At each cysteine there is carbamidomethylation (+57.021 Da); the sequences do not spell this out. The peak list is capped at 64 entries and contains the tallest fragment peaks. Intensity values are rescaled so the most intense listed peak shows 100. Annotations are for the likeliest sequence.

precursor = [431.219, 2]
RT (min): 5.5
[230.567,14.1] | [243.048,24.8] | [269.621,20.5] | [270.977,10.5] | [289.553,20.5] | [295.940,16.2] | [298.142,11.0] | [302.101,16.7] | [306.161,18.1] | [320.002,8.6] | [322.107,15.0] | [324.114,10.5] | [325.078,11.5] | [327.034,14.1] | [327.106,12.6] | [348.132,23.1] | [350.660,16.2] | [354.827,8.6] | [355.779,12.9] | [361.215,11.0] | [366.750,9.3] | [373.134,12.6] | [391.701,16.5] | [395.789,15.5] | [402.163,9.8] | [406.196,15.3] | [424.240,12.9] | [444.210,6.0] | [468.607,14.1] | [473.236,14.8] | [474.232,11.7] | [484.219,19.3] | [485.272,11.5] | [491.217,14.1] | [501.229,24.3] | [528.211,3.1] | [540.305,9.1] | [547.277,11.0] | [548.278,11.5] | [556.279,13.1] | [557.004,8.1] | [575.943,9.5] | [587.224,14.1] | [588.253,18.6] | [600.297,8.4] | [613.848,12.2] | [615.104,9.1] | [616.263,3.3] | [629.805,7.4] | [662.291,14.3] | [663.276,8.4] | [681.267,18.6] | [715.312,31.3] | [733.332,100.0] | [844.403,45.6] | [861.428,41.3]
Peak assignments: 361.215 = y3 | 547.277 = y5 | 662.291 = y6 | 733.332 = y7 | 501.229 = b5 | 600.297 = b6 | 715.312 = b7 | 298.142 = b3-NH3 | 473.236 = a5 | 861.428 = prec | 373.134 = int. ADDA
Call: KADDAVDK (prob. 0.99)
Modifications: none
Elemental formula: C35H60N10O15
Calculated mass: 860.4240 Da
Backbone bonds with an ion: 6 of 7
From protein: Nucleoside permease (CCNA_01700, A0A0H3C775)
Residues: 186-193
Organism: Caulobacter vibrioides

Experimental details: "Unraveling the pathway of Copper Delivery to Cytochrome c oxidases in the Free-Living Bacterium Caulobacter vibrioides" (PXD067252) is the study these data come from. Sampled organism(s): Caulobacter vibrioides NA1000. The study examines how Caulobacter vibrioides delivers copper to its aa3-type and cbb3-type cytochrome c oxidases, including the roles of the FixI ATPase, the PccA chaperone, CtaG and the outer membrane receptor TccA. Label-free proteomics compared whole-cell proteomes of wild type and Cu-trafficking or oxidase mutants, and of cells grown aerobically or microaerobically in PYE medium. Peptides were produced with trypsin as the protease. Run on timsTOF Pro.